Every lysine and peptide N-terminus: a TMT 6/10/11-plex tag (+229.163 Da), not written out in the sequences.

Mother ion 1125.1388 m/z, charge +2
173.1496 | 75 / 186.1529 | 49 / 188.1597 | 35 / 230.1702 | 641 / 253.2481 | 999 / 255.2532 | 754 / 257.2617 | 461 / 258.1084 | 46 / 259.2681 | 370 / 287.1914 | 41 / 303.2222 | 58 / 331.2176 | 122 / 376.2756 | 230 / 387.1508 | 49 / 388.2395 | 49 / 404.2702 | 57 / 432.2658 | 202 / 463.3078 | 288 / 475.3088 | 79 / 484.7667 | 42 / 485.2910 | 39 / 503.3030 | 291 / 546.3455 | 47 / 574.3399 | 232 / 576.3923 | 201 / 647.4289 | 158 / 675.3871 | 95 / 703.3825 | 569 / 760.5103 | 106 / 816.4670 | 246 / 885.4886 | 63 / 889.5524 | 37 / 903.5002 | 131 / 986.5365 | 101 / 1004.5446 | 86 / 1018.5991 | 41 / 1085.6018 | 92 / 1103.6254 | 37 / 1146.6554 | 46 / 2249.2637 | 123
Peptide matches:
#1 TTAAELSTVQEELALSK	almost certain
Theoretical neutral mass: 2248.2568 Da | Precursor error: +2.8 ppm | Precursor neutral mass: 2248.263 Da | Residues whose order the peaks leave open: none
Assignments:
- tag ion, 230.17
- QE internal, 258.11
- a1, 303.22
- b1, 331.22
- y1, 376.28
- QEE internal, 387.15
- a2, 404.27
- b2, 432.27
- y2, 463.31
- a3, 475.31
- b3-H2O, 485.29
- b3, 503.30
- a4, 546.35
- b4, 574.34
- y3, 576.39
- y4, 647.43
- a5, 675.39
- b5, 703.38
- y5, 760.51
- b6, 816.47
- b7-H2O, 885.49
- y6, 889.55
- b7, 903.50
- b8-H2O, 986.54
- b8, 1004.54
- y7, 1018.60
- b9-H2O, 1085.60
- y8, 1146.66
- precursor, 2249.26

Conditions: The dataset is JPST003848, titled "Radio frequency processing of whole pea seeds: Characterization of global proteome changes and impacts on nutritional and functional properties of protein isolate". Taxon: Lathyrus oleraceus subsp. oleraceus. Conditions of this sample: material: seed protein isolate. Protease for the digest: trypsin. MS instrument: Q Exactive.